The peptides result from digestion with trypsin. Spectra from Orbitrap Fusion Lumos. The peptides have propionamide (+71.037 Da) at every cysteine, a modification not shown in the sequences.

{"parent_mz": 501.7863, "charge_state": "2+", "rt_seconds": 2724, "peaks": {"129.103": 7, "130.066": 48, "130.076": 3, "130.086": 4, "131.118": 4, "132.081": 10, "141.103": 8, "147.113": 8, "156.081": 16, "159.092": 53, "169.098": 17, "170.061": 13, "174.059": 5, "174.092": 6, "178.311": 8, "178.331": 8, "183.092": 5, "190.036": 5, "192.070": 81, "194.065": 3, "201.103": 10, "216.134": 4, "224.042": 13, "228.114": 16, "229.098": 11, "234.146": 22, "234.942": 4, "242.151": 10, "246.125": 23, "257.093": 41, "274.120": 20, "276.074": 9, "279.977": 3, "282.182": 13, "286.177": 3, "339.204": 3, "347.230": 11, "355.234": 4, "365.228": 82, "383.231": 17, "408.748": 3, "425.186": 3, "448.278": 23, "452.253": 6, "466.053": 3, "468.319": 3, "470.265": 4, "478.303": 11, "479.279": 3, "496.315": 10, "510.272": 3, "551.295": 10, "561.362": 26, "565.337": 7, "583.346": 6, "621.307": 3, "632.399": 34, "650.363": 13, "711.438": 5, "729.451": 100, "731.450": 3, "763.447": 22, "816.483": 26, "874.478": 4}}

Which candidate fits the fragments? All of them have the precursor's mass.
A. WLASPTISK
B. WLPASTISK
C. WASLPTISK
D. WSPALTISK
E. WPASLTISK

WSPALTISK, option D. Matched b and y fragment ions: 6 for A, 6 for B, 6 for C, 11 for D and 7 for E.

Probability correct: 0.99
Peak annotations: {"y1-H2O+": 129.103, "y1-NH3+": 130.086, "int PA-CO": 141.103, "y1+": 147.113, "imm(W)": 159.092, "int PA": 169.098, "y2-H2O+": 216.134, "y2+": 234.146, "a2+": 246.125, "b2+": 274.120, "int PAL": 282.182, "int ALT": 286.177, "y3+": 347.230, "y7++": 365.228, "int PALT": 383.231, "y8++": 408.748, "y4+": 448.278, "int PALTI": 496.315, "y5+": 561.362, "int PALTIS": 583.346, "y6+": 632.399, "y7-H2O+": 711.438, "y7+": 729.451, "y8+": 816.483}